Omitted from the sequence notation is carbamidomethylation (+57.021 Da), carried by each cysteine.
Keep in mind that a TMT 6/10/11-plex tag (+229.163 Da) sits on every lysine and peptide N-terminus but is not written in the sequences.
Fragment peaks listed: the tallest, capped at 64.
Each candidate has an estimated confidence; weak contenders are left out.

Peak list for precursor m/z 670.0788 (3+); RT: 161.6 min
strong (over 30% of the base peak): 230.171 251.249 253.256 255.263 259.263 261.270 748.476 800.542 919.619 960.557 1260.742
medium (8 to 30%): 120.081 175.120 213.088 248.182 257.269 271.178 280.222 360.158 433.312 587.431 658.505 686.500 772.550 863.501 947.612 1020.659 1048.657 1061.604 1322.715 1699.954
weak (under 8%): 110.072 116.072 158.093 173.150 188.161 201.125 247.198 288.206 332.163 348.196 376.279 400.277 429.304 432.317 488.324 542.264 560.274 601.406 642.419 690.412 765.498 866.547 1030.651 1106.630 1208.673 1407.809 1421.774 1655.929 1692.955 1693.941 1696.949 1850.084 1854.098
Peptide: KVNFTPDFISLLR
Reliability: firm
Modified residues: only the fixed ones; Calculated monoisotopic mass: 2007.1923 Da; Cleavages seen: 11 of 12; Protein match: Clathrin heavy chain (MGAL_10B026917, A0A8B6GYC9); Species: Mytilus galloprovincialis
What each peak is: immonium F 120.081, y1-NH3 158.093, y1 175.120, cleaved tag 230.171, y2-NH3 271.178, y2 288.206, int(FIS) 348.196, int(PDF) 360.158, y4 488.324, int(PDFIS) 560.274, b1 587.431, y5 601.406, a2 658.505, b2 686.500, y6 748.476, a3 772.550, b3 800.542, y7 863.501, a4 919.619, b4 947.612, y8 960.557, a5 1020.659, b5-H2O 1030.651, b5 1048.657, y9 1061.604, y10 1208.673, b7 1260.742, y11 1322.715, b8 1407.809, y12 1421.774

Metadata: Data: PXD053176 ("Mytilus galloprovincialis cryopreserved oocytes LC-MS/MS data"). The sample was taken from Mytilus galloprovincialis. Experimental condition: material: oocytes; multiplexed conditions: seawater control, DMSO 1.5 M, ethylene glycol 1.5 M, each cryoprotectant with flash freezing or monitored slow freezing; fraction: 8. Protease: trypsin. The measurements were made on LTQ Orbitrap Elite.